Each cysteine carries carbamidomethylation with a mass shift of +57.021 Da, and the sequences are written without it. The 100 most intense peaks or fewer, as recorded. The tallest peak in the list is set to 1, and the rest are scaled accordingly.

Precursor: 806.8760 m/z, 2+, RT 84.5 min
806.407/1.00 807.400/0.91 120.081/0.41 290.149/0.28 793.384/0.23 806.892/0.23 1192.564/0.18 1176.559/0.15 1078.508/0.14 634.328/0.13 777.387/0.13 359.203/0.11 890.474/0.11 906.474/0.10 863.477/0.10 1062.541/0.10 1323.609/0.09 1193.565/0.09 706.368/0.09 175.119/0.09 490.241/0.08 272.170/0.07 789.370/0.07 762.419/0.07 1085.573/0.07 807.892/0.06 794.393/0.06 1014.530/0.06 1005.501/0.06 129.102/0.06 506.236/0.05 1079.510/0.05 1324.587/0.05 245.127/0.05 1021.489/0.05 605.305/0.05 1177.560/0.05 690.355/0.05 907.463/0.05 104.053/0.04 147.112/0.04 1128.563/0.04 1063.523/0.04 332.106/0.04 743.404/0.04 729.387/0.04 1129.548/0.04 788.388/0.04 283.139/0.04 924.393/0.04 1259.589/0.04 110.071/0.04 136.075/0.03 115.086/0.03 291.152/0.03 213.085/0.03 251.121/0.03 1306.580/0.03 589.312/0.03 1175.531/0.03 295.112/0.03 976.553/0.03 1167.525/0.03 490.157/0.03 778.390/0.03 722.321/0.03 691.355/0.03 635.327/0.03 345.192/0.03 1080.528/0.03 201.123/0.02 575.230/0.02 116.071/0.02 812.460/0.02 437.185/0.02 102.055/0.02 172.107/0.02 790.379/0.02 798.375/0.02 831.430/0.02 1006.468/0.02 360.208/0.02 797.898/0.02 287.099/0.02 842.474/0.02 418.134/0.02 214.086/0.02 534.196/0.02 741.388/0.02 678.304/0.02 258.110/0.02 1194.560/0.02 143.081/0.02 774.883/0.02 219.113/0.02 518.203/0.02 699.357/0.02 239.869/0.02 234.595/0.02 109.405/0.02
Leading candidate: AAFMNGDLSTVM[Oxidation]SPR, probability 0.90 or AAFM[Oxidation]NGDLSTVMSPR, probability 0.05
Positional isomers that this scan does not fully resolve.
Calculated monoisotopic mass: 1611.7385 Da; Mass error: -0.7 ppm; Backbone bonds with an ion: 13 of 14; Precursor neutral mass: 1611.737 Da; Order not fixed by the main ion series: none
Fragment matches for the leading candidate: 104.05 = Imm-M; 115.09 = a2; 120.08 = Imm-F; 143.08 = b2; 175.12 = y1; 201.12 = int(LS); 219.11 = int(AF); 272.17 = y2; 287.10 = int(NGD); 290.15 = b3; 291.15 = b3 13C; 359.20 = y3; 360.21 = y3 13C; 506.24 = y4; 518.20 = b5-NH3; 575.23 = b6-NH3; 605.31 = y5; 706.37 = y6; 729.39 = y7-CH4SO; 793.38 = y7; 794.39 = y7 13C; 798.38 = precursor-NH3++; 842.47 = y8-CH4SO; 906.47 = y8; 1021.49 = y9; 1078.51 = y10; 1079.51 = y10 13C; 1128.56 = y11-CH4SO; 1175.53 = y11-NH3; 1192.56 = y11; 1193.57 = y11 13C; 1194.56 = y11 13C2; 1306.58 = y12-NH3; 1323.61 = y12
Another precursor seems to contribute: MGADDFITKPFSQR (2+), giving 490.16 = b5; 634.33 = y5; 863.48 = y7; 976.55 = y8

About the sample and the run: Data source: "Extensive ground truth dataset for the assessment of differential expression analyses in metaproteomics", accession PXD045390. Enzyme: trypsin. MS2 spectra: HCD, acquired on Orbitrap Exploris 480.